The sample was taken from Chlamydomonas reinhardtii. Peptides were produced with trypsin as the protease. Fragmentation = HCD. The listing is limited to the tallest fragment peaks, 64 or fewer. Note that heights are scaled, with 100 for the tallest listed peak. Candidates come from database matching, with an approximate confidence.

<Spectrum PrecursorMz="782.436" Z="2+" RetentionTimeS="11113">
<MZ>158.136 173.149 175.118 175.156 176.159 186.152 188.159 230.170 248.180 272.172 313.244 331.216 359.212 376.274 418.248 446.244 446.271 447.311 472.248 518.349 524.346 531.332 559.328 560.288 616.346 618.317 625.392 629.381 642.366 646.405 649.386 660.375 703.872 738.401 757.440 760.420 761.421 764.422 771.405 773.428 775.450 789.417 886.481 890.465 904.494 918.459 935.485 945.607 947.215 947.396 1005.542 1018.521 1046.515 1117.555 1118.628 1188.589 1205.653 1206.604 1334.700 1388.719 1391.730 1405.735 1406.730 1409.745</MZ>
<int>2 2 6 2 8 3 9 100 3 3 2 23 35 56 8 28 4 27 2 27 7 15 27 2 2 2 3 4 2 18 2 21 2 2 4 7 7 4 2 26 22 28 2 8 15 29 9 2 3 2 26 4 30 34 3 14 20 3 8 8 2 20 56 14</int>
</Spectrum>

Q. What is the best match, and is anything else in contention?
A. (tmt)-ESLTEEQAAK(tmt), probability 0.99

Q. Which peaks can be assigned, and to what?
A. {"whole tag": 230.17, "a1": 331.22, "b1": 359.21, "y1": 376.27, "a2": 418.25, "b2": 446.24, "y2": 447.31, "y3": 518.35, "a3": 531.33, "b3": 559.33, "y4-NH3": 629.38, "b4-H2O": 642.37, "y4": 646.41, "b4": 660.38, "y5-H2O": 757.44, "a5": 761.42, "b5-H2O": 771.41, "prec-H2O 2+": 773.43, "y5": 775.45, "b5": 789.42, "y6-H2O": 886.48, "a6": 890.47, "y6": 904.49, "b6": 918.46, "y7": 1005.54, "a7": 1018.52, "b7": 1046.52, "b8": 1117.56, "y8": 1118.63, "b9": 1188.59, "y9": 1205.65}